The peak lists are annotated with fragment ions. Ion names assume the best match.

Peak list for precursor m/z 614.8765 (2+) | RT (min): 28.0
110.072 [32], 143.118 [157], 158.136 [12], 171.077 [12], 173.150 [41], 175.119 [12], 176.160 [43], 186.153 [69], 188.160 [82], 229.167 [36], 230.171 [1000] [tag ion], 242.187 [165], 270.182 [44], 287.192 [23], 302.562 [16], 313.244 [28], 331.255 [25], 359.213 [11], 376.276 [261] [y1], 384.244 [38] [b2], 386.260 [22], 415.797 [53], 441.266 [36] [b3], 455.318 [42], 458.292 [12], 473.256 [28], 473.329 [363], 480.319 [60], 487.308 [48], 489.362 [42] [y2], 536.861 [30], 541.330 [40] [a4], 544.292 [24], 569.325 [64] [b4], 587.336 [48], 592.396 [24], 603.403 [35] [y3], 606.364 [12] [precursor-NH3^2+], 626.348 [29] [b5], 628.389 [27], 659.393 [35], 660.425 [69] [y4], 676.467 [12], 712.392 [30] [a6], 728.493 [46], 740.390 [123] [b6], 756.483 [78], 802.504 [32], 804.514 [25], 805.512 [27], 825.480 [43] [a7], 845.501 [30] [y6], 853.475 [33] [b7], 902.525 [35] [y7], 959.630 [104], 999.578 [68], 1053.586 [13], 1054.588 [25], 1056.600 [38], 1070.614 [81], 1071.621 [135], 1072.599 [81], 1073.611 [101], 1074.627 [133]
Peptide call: [TMT6plex]-PGGQGNIK[TMT6plex]
How sure: 90%
Lower-ranked matches: none
PTMs: a TMT 6/10/11-plex tag on the N-terminus and a TMT 6/10/11-plex tag on K8 | Elemental formula: C48[13C]8H95N13[15N]2O15 | Theoretical neutral mass: 1227.7341 Da | Error: +3.5 ppm | Share of listed intensity explained: 42% | Cleavages seen: 7 of 7 | Observed mass: 1227.738 Da

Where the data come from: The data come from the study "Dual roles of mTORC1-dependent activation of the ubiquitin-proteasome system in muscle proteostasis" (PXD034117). The sample comes from Mus musculus. Recorded for this sample: material: skeletal muscle. The digesting enzyme was trypsin. For these measurements the instrument was Q Exactive HF.